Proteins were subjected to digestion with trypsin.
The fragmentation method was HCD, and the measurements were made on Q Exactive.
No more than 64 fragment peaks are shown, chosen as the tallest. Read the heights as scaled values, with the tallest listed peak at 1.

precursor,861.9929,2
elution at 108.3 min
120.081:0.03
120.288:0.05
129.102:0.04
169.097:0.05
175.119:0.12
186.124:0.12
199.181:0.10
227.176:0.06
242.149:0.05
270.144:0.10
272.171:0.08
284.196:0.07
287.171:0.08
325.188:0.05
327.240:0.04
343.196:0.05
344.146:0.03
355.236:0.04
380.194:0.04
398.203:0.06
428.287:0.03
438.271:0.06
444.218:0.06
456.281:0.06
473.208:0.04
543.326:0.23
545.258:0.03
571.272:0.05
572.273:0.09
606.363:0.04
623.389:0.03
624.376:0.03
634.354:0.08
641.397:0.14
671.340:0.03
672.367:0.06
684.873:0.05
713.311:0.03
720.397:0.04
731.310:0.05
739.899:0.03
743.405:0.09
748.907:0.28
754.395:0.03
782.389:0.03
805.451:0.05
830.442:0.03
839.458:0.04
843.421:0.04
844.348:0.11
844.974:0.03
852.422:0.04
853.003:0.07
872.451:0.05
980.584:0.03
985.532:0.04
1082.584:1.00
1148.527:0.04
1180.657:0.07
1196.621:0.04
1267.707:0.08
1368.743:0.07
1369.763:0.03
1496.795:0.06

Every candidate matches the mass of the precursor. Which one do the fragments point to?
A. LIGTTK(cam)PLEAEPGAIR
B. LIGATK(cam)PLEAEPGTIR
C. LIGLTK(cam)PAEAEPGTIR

(B)
Matched b and y fragment ions: 7 for A, 22 for B and 13 for C.

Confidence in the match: 0.90
Ions assigned: [(1082.58, "y(10)"), (748.91, "y(14)(2+)"), (543.33, "y(5)"), (641.40, "b(6)"), (175.12, "y(1)"), (199.18, "a(2)"), (743.41, "y(7)"), (1267.71, "y(11)"), (287.17, "internal TK(cam)"), (634.35, "y(11)(2+)"), (284.20, "b(3)"), (1368.74, "y(12)"), (1180.66, "b(11)"), (456.28, "b(5)"), (672.37, "y(6)"), (227.18, "b(2)"), (438.27, "b(5)-H2O"), (1496.80, "y(14)"), (872.45, "y(8)"), (343.20, "internal IGAT"), (805.45, "y(15)(2+)"), (242.15, "internal IGA"), (684.87, "y(12)(2+)"), (720.40, "y(13)(2+)"), (355.24, "b(4)"), (327.24, "a(4)"), (985.53, "y(9)"), (739.90, "y(14)-H2O(2+)"), (624.38, "b(6)-NH3"), (428.29, "a(5)"), (980.58, "b(9)"), (623.39, "b(6)-H2O")]